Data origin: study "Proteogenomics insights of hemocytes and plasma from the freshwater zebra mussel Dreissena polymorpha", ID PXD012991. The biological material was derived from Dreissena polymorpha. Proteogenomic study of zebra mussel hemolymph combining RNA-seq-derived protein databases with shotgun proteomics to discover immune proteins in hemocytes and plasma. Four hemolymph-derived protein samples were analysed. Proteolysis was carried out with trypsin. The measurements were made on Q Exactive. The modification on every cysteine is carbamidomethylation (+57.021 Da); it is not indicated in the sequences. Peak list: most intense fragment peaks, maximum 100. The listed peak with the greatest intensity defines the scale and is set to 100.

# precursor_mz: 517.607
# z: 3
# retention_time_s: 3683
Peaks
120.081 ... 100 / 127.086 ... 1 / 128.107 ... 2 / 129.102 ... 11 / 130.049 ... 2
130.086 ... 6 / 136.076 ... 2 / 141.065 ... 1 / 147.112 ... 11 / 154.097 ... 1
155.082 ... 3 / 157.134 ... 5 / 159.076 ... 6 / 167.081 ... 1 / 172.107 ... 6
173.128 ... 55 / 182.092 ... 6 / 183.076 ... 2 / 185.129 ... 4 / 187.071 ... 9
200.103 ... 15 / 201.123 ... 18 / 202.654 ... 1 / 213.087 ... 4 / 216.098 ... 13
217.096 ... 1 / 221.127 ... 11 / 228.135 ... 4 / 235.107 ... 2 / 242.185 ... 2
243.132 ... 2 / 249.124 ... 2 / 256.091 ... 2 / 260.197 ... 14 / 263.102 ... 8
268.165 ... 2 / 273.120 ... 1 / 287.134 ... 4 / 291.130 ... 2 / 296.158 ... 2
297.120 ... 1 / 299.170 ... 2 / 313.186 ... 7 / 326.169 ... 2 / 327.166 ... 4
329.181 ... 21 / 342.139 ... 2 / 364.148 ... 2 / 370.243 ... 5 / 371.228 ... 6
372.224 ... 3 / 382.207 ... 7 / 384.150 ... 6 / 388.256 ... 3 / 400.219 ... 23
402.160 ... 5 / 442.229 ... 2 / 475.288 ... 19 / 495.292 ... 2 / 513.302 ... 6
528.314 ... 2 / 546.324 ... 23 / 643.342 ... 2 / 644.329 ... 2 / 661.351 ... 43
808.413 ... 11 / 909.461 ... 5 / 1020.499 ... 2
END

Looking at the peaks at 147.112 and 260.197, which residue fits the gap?
The match is leucine or isoleucine (L/I): gap 113.085, residue mass 113.084.

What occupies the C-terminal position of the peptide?
K, lysine.

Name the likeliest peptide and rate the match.
TVQAIETFDASQLK, 99%

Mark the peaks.
120.081  immonium F
129.102  y1-18
130.086  y1-17
141.065  int AS-18
147.112  y1
157.134  int AI-28
159.076  int AS
172.107  int QA-28
173.128  a2
185.129  int AI
187.071  int DA
200.103  int QA
201.123  b2
216.098  int SQ
221.127  int TF-28
228.135  int VQ
235.107  int FD-28
242.185  y2-18
243.132  int IE
249.124  int TF
260.197  y2
263.102  int FD
287.134  int ASQ
299.170  int VQA
313.186  int QAI
329.181  b3
364.148  int TFD
370.243  y3-18
371.228  y3-17
372.224  a4
382.207  b4-18
388.256  y3
400.219  b4
402.160  int DASQ
442.229  int QAIE
475.288  y4
495.292  b5-18
513.302  b5
528.314  y5-18
546.324  y5
643.342  y6-18
644.329  y6-17
661.351  y6
808.413  y7
909.461  y8
1020.499  y9-18

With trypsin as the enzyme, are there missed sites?
Missed sites: 0.

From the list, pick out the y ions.
y1, y2, y3, y4, y5, y6, y7 and y8.

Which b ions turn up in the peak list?
b2, b3, b4 and b5.

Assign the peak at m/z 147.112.
The ion y1 gives the peak at m/z 147.112; it corresponds to the last residue (K), charge 1+.